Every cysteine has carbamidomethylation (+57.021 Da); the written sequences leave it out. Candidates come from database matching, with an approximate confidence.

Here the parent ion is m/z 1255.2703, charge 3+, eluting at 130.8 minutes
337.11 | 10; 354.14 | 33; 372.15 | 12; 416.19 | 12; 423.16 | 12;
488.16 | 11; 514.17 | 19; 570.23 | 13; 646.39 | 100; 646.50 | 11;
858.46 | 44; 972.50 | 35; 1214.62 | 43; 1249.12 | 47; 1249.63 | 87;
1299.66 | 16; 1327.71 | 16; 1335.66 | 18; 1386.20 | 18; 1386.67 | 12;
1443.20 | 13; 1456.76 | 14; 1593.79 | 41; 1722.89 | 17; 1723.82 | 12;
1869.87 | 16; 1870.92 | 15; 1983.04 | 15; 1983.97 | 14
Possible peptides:
* ENQCFSDLTATPFGNVLFEHEILENPDGTISLR (very likely, 90%)
Modified residues: only the fixed ones
Formula: C165H251N43O56S
Mass error: +1.5 ppm
Share of listed intensity explained: 70%
Bonds covered: 11 of 32
Source protein: Polyketide cyclase (IGS65_005685, A0AAX1K058)
Neutral mass: 3762.789 Da
Order taken from the database: E1-Q3, C4-A10, P12-V16, L17-F18, E19-H20, L23-E24, P26-D27, G28-R33
Fragment annotation: 354.14 -> b3-H2O, 372.15 -> b3, 416.19 -> internal PFGN, 514.17 -> b4-H2O, 646.39 -> y6, 858.46 -> y8, 972.50 -> y9, 1214.62 -> y11, 1249.12 -> y22(2+), 1249.63 -> y22(2+)+i, 1299.66 -> y23(2+), 1327.71 -> y12, 1456.76 -> y13, 1722.89 -> y15, 1983.04 -> y17

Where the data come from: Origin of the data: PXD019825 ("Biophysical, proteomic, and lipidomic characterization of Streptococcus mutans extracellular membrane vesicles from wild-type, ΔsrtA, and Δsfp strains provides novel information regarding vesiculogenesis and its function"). The sample originates from Streptococcus mutans serotype C. Conditions of this sample: material: cytoplasmic membrane; medium: Terleckyj defined medium; genotype: srtA deletion. Digestion enzyme: trypsin. The data come from Q Exactive HF.